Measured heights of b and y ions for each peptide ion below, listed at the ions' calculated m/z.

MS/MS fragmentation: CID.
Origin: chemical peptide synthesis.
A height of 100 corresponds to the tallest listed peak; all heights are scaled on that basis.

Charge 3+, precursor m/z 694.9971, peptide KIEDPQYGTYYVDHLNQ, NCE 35
- 242.19 | 1 "b2";
- 256.13 | 1 "y4++";
- 261.12 | 5 "y2";
- 292.16 | 1 "b5++";
- 356.19 | 3 "b6++";
- 363.18 | 1 "y6++";
- 371.23 | 2 "b3";
- 374.20 | 2 "y3";
- 437.72 | 4 "b7++";
- 444.71 | 2 "y7++";
- 466.23 | 4 "b8++";
- 486.26 | 6 "b4";
- 511.26 | 3 "y4";
- 516.75 | 12 "b9++";
- 526.25 | 3 "y8++";
- 583.31 | 4 "b5";
- 598.29 | 18 "b10++";
- 605.28 | 6 "y10++";
- 679.82 | 26 "b11++";
- 686.81 | 43 "y11++";
- 711.37 | 5 "b6";
- 725.36 | 11 "y6";
- 729.35 | 24 "b12++";
- 750.84 | 4 "y12++";
- 786.86 | 6 "b13++";
- 855.39 | 11 "b14++";
- 874.43 | 7 "b7";
- 888.42 | 17 "y7";
- 911.94 | 79 "b15++";
- 921.40 | 14 "y15++";
- 931.45 | 6 "b8";
- 968.96 | 100 "b16++";
- 977.94 | 26 "y16++";
- 1032.50 | 6 "b9";
- 1051.48 | 2 "y8";
- 1152.53 | 2 "y9";
- 1195.56 | 2 "b10";
- 1209.55 | 3 "y10"

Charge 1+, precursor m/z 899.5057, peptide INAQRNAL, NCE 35
- 299.17 | 5 "b3";
- 317.18 | 1 "y3";
- 427.23 | 5 "b4";
- 473.28 | 8 "y4";
- 583.33 | 47 "b5";
- 601.34 | 10 "y5";
- 672.38 | 12 "y6";
- 697.37 | 28 "b6";
- 768.41 | 25 "b7";
- 786.42 | 100 "y7"

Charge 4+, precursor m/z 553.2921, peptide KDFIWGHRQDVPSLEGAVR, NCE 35
- 173.12 | 1 "y3++";
- 175.12 | 5 "y1";
- 196.10 | 1 "b3++";
- 201.63 | 1 "y4++";
- 244.13 | 1 "b2";
- 266.15 | 2 "y5++";
- 274.19 | 4 "y2";
- 295.49 | 1 "b7+++";
- 322.69 | 5 "y6++";
- 345.22 | 5 "y3";
- 366.21 | 1 "y7++";
- 374.19 | 1 "b6++";
- 390.21 | 1 "b9+++";
- 391.20 | 1 "b3";
- 402.25 | 53 "y4";
- 414.73 | 35 "y8++";
- 428.55 | 23 "b10+++";
- 442.72 | 3 "b7++";
- 461.57 | 36 "b11+++";
- 464.27 | 3 "y9++";
- 488.60 | 3 "y13+++";
- 493.92 | 12 "b12+++";
- 504.28 | 6 "b4";
- 507.60 | 4 "y14+++";
- 521.78 | 4 "y10++";
- 522.93 | 26 "b13+++";
- 531.29 | 52 "y5";
- 560.63 | 13 "b14+++";
- 569.63 | 3 "y15+++";
- 584.80 | 3 "b9++";
- 585.81 | 2 "y11++";
- 603.64 | 100 "b15+++";
- 607.32 | 3 "y16+++";
- 622.65 | 12 "b16+++";
- 642.32 | 19 "b10++";
- 644.37 | 13 "y6";
- 656.35 | 7 "y17+++";
- 679.35 | 3 "b18+++";
- 690.36 | 2 "b5";
- 691.85 | 64 "b11++";
- 694.69 | 21 "y18+++";
- 731.40 | 9 "y7";
- 732.39 | 4 "y13++";
- 740.38 | 2 "b12++";
- 747.38 | 3 "b6";
- 760.90 | 2 "y14++";
- 783.89 | 43 "b13++";
- 828.46 | 10 "y8";
- 840.44 | 31 "b14++";
- 884.44 | 1 "b7";
- 904.96 | 1 "b15++";
- 910.48 | 1 "y16++";
- 927.53 | 1 "y9";
- 933.47 | 1 "b16++";
- 968.99 | 1 "b17++";
- 1018.52 | 1 "b18++";
- 1040.54 | 1 "b8";
- 1041.53 | 1 "y18++";
- 1042.55 | 1 "y10";
- 1168.60 | 1 "b9";
- 1283.63 | 1 "b10";
- 1326.71 | 1 "y12";
- 1382.70 | 1 "b11"

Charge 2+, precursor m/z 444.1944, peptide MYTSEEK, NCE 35
- 147.11 | 1 "y1";
- 276.16 | 8 "y2";
- 295.11 | 31 "b2";
- 297.14 | 1 "y5++";
- 396.16 | 5 "b3";
- 405.20 | 4 "y3";
- 483.19 | 2 "b4";
- 492.23 | 9 "y4";
- 593.28 | 100 "y5";
- 612.23 | 10 "b5";
- 741.28 | 4 "b6";
- 756.34 | 35 "y6"

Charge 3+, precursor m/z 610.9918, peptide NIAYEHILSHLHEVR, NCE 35
- 175.12 | 1 "y1";
- 202.12 | 1 "y3++";
- 228.13 | 4 "b2";
- 274.19 | 3 "y2";
- 299.17 | 3 "b3";
- 327.19 | 1 "y5++";
- 364.67 | 1 "b6++";
- 395.72 | 1 "y6++";
- 403.23 | 1 "y3";
- 421.21 | 1 "b7++";
- 439.24 | 1 "y7++";
- 462.23 | 1 "b4";
- 495.78 | 2 "y8++";
- 521.27 | 1 "b9++";
- 540.29 | 4 "y4";
- 552.32 | 1 "y9++";
- 589.80 | 2 "b10++";
- 591.28 | 1 "b5";
- 620.85 | 5 "y10++";
- 646.34 | 2 "b11++";
- 653.37 | 1 "y5";
- 685.37 | 4 "y11++";
- 714.87 | 1 "b12++";
- 728.34 | 1 "b6";
- 766.90 | 26 "y12++";
- 779.39 | 9 "b13++";
- 790.43 | 1 "y6";
- 802.42 | 100 "y13++";
- 828.93 | 1 "b14++";
- 841.42 | 1 "b7";
- 858.96 | 1 "y14++";
- 877.46 | 1 "y7";
- 954.50 | 1 "b8";
- 990.55 | 1 "y8";
- 1041.54 | 1 "b9";
- 1103.63 | 1 "y9";
- 1178.60 | 1 "b10";
- 1240.69 | 1 "y10";
- 1291.68 | 1 "b11";
- 1369.73 | 1 "y11"

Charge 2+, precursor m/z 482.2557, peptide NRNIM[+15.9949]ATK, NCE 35
- 147.11 | 23 "y1";
- 233.62 | 5 "y4++";
- 248.16 | 28 "y2";
- 271.15 | 11 "b2";
- 290.16 | 2 "y5++";
- 319.20 | 27 "y3";
- 323.16 | 17 "b5++";
- 347.18 | 25 "y6++";
- 358.68 | 6 "b6++";
- 385.19 | 13 "b3";
- 409.20 | 35 "b7++";
- 425.23 | 23 "y7++";
- 466.23 | 30 "y4";
- 498.28 | 30 "b4";
- 579.32 | 7 "y5";
- 645.31 | 46 "b5";
- 693.36 | 15 "y6";
- 716.35 | 54 "b6";
- 817.40 | 100 "b7";
- 849.46 | 2 "y7"